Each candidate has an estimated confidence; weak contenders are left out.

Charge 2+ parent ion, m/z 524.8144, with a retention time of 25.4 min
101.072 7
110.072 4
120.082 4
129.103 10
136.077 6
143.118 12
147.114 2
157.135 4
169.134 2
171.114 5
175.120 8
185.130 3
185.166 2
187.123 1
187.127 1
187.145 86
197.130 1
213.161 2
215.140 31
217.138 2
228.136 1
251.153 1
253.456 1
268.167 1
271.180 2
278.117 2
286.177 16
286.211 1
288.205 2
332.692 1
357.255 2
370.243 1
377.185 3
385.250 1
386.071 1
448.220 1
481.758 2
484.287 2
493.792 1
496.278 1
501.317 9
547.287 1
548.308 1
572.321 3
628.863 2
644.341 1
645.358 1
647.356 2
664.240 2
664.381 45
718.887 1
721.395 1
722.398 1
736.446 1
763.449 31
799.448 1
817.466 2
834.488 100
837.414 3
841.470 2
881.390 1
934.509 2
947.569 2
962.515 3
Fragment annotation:
y1 +R 175.120
y2 +I 288.205
y4 +NV 501.317
y5 +Y 664.381
y5^2+ 332.692
y6 +V 763.449
y7 +A 834.488
y8 +L 947.569
b2 +TL 215.140
b3 +A 286.177
b4 +V 385.250
b5 +Y 548.308
y2-17 271.180
y3-17 370.243
y4-17 484.287
y5-17 647.356
y7-17 817.466
b2-18 197.130
b3-18 268.167
b6-18 644.341
a2 187.145
internal-AV-28 143.118
internal-LA-28 157.135
internal-AV 171.114
internal-LA 185.130
internal-VI-28 185.166
internal-VI 213.161
internal-YN 278.117
internal-VYN 377.185
internal-AVYN 448.220
immonium Y 136.077
Hits: {"TLAVYNVIR": "99%"}
Mods: none; Monoisotopic mass: 1047.6077 Da; Error: +6.3 ppm; Explained intensity: 84%; Backbone bonds with an ion: 7 of 8; From protein: Homoserine dehydrogenase (DEACI_0775, A0A8S0WYT0); Position in protein: 416-424; Order not fixed by the main ion series: N6-V7

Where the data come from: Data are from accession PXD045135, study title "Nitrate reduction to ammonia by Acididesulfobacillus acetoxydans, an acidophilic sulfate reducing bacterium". Sample: Acididesulfobacillus acetoxydans. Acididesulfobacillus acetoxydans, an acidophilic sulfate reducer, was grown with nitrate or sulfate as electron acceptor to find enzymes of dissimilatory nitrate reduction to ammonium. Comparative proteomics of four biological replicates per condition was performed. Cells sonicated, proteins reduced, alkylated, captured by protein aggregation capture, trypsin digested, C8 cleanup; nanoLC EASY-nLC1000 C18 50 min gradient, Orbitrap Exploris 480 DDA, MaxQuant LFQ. Sample details: strain: DSM 29876; material: cells; medium: anoxic basal medium with glycerol and yeast extract; time: mid-exponential phase; treatment: nitrate as electron acceptor (20 mM nitrate). Proteolytic enzyme: trypsin. Setup: Orbitrap Exploris 480, HCD.